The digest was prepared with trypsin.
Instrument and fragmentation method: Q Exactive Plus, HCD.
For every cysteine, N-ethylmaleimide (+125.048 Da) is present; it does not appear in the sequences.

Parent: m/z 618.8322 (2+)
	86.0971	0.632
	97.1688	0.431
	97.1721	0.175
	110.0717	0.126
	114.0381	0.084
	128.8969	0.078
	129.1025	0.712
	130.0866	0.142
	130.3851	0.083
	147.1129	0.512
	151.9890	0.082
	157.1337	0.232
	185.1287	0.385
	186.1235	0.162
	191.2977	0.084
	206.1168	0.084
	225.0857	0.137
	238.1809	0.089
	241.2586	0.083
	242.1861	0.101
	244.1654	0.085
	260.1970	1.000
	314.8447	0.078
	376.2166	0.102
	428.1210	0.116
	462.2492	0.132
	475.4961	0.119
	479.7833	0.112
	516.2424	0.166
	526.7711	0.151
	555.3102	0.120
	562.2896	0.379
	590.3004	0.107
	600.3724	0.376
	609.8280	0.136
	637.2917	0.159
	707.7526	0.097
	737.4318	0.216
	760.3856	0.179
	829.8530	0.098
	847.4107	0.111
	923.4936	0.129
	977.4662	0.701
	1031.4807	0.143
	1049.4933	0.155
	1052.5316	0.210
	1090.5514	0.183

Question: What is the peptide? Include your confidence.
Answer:
1. IAEGEHPKDIK - near certain

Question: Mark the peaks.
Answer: 260.1970 -> y(2), 129.1025 -> y(1)-H2O, 977.4662 -> b(9), 86.0971 -> immonium L/I, 147.1129 -> y(1), 185.1287 -> b(2), 562.2896 -> y(10)^2+, 600.3724 -> y(5), 157.1337 -> a(2), 737.4318 -> y(6), 1052.5316 -> y(9), 1090.5514 -> b(10), 637.2917 -> b(6), 526.7711 -> y(9)^2+, 130.0866 -> y(1)-NH3, 609.8280 -> parent-H2O^2+, 462.2492 -> y(8)^2+, 923.4936 -> y(8), 110.0717 -> immonium H, 242.1861 -> y(2)-H2O

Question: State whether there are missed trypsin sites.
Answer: 1, after K8.

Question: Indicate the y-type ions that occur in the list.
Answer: y1, y2, y5, y6, y8, y9 and y10.

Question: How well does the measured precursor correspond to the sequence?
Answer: Calculated m/z 618.8328 implies an error of -0.9 ppm.

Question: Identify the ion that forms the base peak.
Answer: The peak at m/z 260.1970 belongs to y(2), i.e. the last 2 residues (IK), charge 1+.